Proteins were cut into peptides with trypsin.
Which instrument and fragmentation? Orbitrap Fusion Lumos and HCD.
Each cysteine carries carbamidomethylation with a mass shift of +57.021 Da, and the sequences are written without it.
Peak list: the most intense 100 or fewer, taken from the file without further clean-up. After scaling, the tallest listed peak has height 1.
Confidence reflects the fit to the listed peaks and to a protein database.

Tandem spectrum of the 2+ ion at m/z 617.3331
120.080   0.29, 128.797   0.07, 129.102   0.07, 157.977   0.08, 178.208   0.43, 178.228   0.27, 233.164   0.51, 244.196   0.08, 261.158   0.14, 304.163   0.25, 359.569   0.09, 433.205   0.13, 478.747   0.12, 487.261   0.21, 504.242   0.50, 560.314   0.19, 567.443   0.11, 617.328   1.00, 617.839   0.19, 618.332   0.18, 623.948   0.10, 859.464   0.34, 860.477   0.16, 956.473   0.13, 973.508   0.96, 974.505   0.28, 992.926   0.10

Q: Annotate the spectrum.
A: 973.51 [y(7)], 233.16 [a(2)], 504.24 [y(4)], 859.46 [y(6)], 120.08 [immonium F], 974.51 [y(7) isotope], 304.16 [y(2)], 487.26 [y(7)²⁺], 261.16 [b(2)], 433.21 [y(3)], 956.47 [y(7)-NH3], 478.75 [y(7)-NH3²⁺]

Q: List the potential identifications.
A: FLNK(+114.04)LAEER
Reliability: 99%

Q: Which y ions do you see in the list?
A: y2, y3, y4, y6 and y7.